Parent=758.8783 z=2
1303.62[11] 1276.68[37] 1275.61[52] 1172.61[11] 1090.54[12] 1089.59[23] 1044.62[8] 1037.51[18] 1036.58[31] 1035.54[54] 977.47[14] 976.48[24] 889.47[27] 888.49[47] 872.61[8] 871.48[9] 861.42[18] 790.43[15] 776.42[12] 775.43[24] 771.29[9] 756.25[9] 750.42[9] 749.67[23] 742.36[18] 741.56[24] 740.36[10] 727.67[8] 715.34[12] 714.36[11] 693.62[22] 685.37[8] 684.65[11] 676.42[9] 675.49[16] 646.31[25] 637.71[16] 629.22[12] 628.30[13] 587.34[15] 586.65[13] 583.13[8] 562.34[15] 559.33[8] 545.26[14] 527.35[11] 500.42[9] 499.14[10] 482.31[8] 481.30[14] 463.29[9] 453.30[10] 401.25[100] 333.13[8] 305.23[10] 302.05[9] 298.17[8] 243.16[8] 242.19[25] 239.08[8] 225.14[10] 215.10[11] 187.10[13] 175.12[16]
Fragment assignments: 305.23 -> y3+, 562.34 -> y5+, 675.49 -> y6+, 790.43 -> y7+, 861.42 -> y8+, 976.48 -> y9+, 1089.59 -> y10+, 1275.61 -> y12+, 242.19 -> b2+, 187.10 -> y2-NH3+, 225.14 -> b2-NH3+, 628.30 -> a6+, 545.26 -> y5-NH3+ or y10++, 977.47 -> y9+ M+1, 1090.54 -> y10+ M+1, 1276.68 -> y12+ M+1
Proposed sequence: IQGELDADLQETGK - near certain, 99%
Modifications: none
Calculated mass: 1515.7417 Da
Precursor error: +0.3 ppm
Backbone bonds with an ion: 8 of 13
Residues whose order the peaks leave open: I1-Q2, G3-E4, Q10-E11, T12-K14

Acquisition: Sample conditions: organism: enrichment culture (Acetobacterium wieringae and Comamonas sp.); material: cells; medium: H2/bicarbonate minimal medium; treatment: no isoprene; time: 10 days. Digestion of the proteins employed trypsin. Instrument = Orbitrap Fusion Lumos; fragmentation = HCD. Fragment m/z values are accurate only to about 0.5.